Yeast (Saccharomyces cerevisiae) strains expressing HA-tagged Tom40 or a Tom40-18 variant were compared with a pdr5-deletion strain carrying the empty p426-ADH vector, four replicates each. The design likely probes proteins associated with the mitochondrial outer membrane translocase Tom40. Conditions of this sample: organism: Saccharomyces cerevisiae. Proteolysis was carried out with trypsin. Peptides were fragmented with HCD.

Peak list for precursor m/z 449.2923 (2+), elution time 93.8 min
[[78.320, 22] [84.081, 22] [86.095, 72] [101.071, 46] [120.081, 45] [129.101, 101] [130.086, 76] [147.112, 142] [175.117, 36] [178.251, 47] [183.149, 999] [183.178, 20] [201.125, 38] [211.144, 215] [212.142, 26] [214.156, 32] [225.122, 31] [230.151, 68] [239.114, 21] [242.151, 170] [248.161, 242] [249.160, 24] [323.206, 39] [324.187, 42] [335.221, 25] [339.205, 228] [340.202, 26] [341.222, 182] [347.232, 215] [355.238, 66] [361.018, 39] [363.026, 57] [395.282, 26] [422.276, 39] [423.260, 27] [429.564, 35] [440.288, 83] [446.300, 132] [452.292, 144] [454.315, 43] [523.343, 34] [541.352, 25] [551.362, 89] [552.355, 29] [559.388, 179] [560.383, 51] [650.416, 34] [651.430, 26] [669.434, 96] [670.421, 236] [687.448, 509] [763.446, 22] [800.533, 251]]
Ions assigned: 147.112 = y1 | 248.161 = y2 | 347.232 = y3 | 446.300 = y4 | 559.388 = y5 | 687.448 = y6 | 800.533 = y7 | 211.144 = b2 | 339.205 = b3 | 452.292 = b4 | 551.362 = b5 | 650.416 = b6 | 130.086 = y1-NH3 | 230.151 = y2-H2O | 669.434 = y6-H2O | 670.421 = y6-NH3 | 335.221 = y6-H2O(2+) | 183.149 = a2 | 440.288 = precursor-H2O(2+) | 201.125 = internal VT | 214.156 = internal IQ-CO | 242.151 = internal IQ | 341.222 = internal QLV | 355.238 = internal IQL | 84.081 = Imm-K-NH3 | 86.095 = Imm-L/I | 101.071 = Imm-Q
Candidates:
- PIQLVVTK (confidence 99%)
Elemental formula: C42H76N10O11
Calculated monoisotopic mass: 896.5695 Da
Matched intensity: 83%
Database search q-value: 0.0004
Termini: one end was not made by the enzyme